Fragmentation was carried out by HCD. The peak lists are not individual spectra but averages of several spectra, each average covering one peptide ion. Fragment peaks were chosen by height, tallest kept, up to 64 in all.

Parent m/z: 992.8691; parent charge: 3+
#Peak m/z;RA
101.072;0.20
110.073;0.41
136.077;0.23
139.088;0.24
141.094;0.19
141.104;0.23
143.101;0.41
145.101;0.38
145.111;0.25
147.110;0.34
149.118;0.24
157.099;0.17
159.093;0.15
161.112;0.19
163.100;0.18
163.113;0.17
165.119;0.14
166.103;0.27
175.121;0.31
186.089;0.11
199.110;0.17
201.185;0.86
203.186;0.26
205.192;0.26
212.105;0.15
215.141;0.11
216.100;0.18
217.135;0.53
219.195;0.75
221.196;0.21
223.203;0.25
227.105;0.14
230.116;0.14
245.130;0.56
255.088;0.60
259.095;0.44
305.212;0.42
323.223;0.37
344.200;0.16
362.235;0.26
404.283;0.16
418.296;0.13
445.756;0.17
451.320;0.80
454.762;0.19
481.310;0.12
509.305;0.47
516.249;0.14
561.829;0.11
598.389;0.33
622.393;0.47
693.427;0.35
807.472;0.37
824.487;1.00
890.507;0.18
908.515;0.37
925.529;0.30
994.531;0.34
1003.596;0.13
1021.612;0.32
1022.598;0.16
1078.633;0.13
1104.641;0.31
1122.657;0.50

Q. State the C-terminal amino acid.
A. Lysine, written K.

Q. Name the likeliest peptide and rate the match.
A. [iTRAQ8plex]-GFIANTLTPFVGDANTQTPEFK[iTRAQ8plex] (confidence 99%)

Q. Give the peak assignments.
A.
y4: 824.49
y1: 451.32
b8: 1122.66
b2: 509.31
b3: 622.39
whole tag: 305.21
b5: 807.47
b6: 908.52
b4: 693.43
y2: 598.39
b7: 1021.61
b8-H2O: 1104.64
y5: 925.53
b1: 362.24
Imm-Q: 101.07
y5-NH3²⁺: 454.76
b6-H2O: 890.51
PFV internal: 344.20
b7+i: 1022.60
PFVGD internal: 516.25
b7-H2O: 1003.60
a2: 481.31